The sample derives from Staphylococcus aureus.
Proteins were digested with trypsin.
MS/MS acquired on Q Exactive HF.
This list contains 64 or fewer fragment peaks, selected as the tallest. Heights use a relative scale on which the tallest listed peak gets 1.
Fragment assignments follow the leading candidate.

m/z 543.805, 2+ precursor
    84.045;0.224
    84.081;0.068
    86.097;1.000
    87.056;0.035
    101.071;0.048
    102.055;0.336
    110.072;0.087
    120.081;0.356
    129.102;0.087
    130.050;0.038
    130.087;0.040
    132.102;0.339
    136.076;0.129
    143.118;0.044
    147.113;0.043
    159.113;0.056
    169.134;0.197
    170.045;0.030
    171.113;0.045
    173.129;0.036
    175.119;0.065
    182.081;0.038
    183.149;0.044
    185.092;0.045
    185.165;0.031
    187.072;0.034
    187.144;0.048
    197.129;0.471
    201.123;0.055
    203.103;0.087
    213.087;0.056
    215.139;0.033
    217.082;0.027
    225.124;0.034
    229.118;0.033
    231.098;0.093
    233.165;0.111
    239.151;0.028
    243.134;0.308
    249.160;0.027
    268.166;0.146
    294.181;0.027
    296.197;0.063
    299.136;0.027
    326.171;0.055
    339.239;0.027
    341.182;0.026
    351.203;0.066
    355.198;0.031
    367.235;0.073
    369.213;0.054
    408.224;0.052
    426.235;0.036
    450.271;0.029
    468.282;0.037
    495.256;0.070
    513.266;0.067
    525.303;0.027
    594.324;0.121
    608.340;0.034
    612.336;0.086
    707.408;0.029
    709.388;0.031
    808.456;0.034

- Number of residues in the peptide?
  Length: 11 residues.

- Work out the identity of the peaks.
  84.045: immonium E-H2O
86.097: immonium L/I
102.055: immonium E
132.102: y(1)
143.118: int. VA-CO
169.134: a(2)
171.113: int. VA
173.129: int. SL-CO
187.144: int. LT-CO
197.129: b(2)
201.123: int. SL
203.103: int. TE-CO
213.087: int. TE-H2O
215.139: int. LT
231.098: int. TE
243.134: y(2)-H2O
268.166: int. PVA
296.197: b(3)
339.239: a(4)
367.235: b(4)
369.213: int. PVAT
426.235: int. PVATG
450.271: b(5)-H2O
468.282: b(5)
513.266: int. PVATGS
525.303: b(6)
594.324: b(7)-H2O
612.336: b(7)
707.408: b(8)-H2O
808.456: b(9)-H2O

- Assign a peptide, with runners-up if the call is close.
  VPVATGSLTEL
Posterior probability: 0.99

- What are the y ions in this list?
  y1.